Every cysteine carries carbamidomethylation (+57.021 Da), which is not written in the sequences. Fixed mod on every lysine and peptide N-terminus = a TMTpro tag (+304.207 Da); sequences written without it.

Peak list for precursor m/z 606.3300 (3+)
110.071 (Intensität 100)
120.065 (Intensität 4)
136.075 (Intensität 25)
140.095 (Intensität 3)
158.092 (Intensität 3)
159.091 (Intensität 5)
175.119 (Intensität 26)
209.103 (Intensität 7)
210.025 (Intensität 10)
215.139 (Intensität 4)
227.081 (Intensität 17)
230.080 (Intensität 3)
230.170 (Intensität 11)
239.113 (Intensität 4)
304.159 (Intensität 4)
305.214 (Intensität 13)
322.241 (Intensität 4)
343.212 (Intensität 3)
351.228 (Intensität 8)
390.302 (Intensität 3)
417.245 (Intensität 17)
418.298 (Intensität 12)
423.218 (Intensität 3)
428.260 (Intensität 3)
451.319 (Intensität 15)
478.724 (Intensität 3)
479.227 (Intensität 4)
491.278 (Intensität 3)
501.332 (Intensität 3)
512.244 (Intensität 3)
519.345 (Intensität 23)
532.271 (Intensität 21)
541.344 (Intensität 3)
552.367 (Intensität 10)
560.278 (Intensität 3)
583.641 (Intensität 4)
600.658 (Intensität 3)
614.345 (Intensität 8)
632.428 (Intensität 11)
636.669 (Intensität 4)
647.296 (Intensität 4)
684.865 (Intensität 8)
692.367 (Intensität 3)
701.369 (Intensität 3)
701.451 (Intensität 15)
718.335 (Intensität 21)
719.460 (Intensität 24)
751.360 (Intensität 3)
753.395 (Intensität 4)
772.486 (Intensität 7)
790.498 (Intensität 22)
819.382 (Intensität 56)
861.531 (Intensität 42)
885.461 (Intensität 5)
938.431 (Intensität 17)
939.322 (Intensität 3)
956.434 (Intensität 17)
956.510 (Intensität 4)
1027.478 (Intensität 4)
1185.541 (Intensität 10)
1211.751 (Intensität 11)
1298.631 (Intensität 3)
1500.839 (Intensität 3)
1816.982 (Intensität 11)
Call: ITLSAAHTDADIER
Probability correct: 0.95
Modified residues: only the fixed ones
Elemental formula: C71[13C]7H130N20[15N]2O27
Monoisotopic mass: 1815.9651 Da
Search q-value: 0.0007
Measured neutral mass: 1815.968 Da
Order not fixed by the main ion series: D9-A10
Matched peaks:
| m/z | ion |
|---|---|
| 175.119 | y_1 |
| 304.159 | y_2 |
| 417.245 | y_3 |
| 532.271 | y_4 |
| 718.335 | y_6 |
| 819.382 | y_7 |
| 956.434 | y_8 |
| 478.724 | y_8(2+) |
| 1027.478 | y_9 |
| 1185.541 | y_11 |
| 1298.631 | y_12 |
| 418.298 | b_1 |
| 519.345 | b_2 |
| 632.428 | b_3 |
| 719.460 | b_4 |
| 790.498 | b_5 |
| 861.531 | b_6 |
| 158.092 | y_1-NH3 |
| 938.431 | y_8-H2O |
| 501.332 | b_2-H2O |
| 701.451 | b_4-H2O |
| 772.486 | b_5-H2O |
| 390.302 | a_1 |
| 600.658 | parent-NH3(3+) |
| 209.103 | internal-AH |
| 215.139 | internal-TL |
| 239.113 | internal-HT |
| 110.071 | imm(H) |
| 305.214 | tag ion |
| 479.227 | y_8(2+) iso1 |

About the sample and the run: Digested with trypsin. MS/MS acquired on Orbitrap Exploris 480. Charge deconvolution was applied to those fragments whose charge was readable.